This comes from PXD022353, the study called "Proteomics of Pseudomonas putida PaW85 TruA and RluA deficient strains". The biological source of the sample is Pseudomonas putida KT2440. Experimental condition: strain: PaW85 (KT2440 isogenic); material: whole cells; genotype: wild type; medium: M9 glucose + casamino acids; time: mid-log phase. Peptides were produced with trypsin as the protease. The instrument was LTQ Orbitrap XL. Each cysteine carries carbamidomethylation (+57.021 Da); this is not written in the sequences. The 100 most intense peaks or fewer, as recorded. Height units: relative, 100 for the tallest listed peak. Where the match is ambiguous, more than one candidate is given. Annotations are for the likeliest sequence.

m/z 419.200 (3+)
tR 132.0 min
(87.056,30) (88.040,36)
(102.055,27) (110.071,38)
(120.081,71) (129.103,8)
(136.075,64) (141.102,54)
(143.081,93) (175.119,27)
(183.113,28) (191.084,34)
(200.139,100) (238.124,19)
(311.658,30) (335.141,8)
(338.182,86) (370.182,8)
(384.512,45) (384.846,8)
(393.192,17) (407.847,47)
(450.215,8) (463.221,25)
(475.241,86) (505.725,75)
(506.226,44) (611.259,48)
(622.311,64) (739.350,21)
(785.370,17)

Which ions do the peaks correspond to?
175.119	y1 +R
338.182	y2 +Y
475.241	y3 +H
238.124	y3^2
622.311	y4 +F
311.658	y4^2
785.370	y5 +Y
393.192	y5^2
450.215	y6^2 +N
505.725	y7-H2O^2
87.056	a1
200.139	a2
611.259	internal YFHY
102.055	immonium E
110.071	immonium H
120.081	immonium F
136.075	immonium Y
506.226	y7-H2O^2 M+1

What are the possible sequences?
- NLENYFHYR | very strong, 99%